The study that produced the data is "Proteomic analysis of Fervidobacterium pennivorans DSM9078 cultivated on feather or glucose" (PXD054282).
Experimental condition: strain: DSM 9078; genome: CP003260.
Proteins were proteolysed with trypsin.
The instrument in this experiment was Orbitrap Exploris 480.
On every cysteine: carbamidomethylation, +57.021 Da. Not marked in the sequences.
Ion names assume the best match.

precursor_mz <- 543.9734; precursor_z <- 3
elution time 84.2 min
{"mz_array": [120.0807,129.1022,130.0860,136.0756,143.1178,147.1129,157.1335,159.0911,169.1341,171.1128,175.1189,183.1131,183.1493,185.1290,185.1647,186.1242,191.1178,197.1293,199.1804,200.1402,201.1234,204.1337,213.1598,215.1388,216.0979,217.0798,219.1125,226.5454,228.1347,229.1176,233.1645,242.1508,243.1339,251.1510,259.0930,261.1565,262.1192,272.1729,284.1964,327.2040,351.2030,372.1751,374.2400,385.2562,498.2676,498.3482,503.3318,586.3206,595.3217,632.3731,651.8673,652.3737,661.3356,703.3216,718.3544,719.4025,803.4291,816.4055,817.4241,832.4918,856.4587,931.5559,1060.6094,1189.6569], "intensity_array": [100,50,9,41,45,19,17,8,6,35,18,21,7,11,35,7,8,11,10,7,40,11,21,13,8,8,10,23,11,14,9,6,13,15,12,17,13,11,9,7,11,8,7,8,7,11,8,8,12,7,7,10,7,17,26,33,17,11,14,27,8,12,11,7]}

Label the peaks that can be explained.
y1 at 175.1189; y3-NH3(2+) at 200.1402; a2 at 201.1234; b2 at 229.1176; y6-H2O(2+) at 351.2030; internal-LEE at 372.1751; y4 at 503.3318; y10-H2O(2+) at 586.3206; y10(2+) at 595.3217; y5 at 632.3731; y11(2+) at 651.8673; y11(2+) M+1 at 652.3737; y6 at 719.4025; y7 at 832.4918; y8 at 931.5559; y9 at 1060.6094; y10 at 1189.6569

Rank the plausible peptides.
EVVLEEVLSESLKR
Probability correct: 99%
Another precursor seems to contribute: SKGTAEEIVGYFFGK, 3+, precursor 544.95. Ions: y1 at 147.1129; y2 at 204.1337; y4 at 498.2676; y5 at 661.3356; b7 at 703.3216; y6 at 718.3544; b8 at 816.4055; y7 at 817.4241